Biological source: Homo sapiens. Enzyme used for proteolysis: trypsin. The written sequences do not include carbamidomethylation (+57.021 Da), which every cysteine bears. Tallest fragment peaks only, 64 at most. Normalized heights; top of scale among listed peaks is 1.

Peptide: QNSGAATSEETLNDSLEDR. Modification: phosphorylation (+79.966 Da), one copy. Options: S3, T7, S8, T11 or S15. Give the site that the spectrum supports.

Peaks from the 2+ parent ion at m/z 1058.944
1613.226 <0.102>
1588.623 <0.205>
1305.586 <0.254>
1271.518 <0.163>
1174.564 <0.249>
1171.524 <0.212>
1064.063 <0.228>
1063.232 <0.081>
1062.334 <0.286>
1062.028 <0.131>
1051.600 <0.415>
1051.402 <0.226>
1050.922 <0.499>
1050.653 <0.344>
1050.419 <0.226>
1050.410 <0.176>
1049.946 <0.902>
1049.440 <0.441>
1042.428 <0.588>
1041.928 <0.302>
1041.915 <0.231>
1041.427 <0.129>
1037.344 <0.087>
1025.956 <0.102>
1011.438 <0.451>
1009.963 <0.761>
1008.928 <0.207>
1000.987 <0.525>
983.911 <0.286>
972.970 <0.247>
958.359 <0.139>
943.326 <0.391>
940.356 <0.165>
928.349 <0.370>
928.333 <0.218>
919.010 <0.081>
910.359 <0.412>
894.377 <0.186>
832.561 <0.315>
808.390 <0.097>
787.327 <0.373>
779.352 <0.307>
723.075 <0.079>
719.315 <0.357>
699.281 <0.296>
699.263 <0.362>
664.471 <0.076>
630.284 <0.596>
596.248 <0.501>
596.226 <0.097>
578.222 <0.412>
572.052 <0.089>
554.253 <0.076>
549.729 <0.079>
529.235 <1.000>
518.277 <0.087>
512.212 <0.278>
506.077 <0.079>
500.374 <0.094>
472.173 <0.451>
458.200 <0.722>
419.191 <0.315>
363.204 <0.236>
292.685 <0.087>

It is S15, and not T11, that fits y5 at 699.263, y7 at 928.333 and y8 at 1041.427. For y5 at 699.263, y7 at 928.333 and y10 at 1271.518, S15 gives a match and placement on S8 gives none. With the modification on S15 there is a fit to b7 at 630.284, y5 at 699.263 and y7 at 928.333; with it on T7 there is not. The residue carrying it is S15: QNSGAATSEETLNDS(ph)LEDR.

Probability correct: 0.99
Interpreted peaks: y3 = 419.191, b5 = 458.200, b6-NH3 = 512.212, b6 = 529.235, b7 = 630.284, y5 = 699.263, y16^2 = 894.377, y7 = 928.333, b10-NH3 = 958.359, parent-H3PO4^2 = 1009.963, y8 = 1041.427, parent-H2O^2 = 1049.946, parent-NH3^2 = 1050.419, parent-NH3^2 13C = 1050.922, b12-H2O = 1171.524, y10 = 1271.518, y13 = 1588.623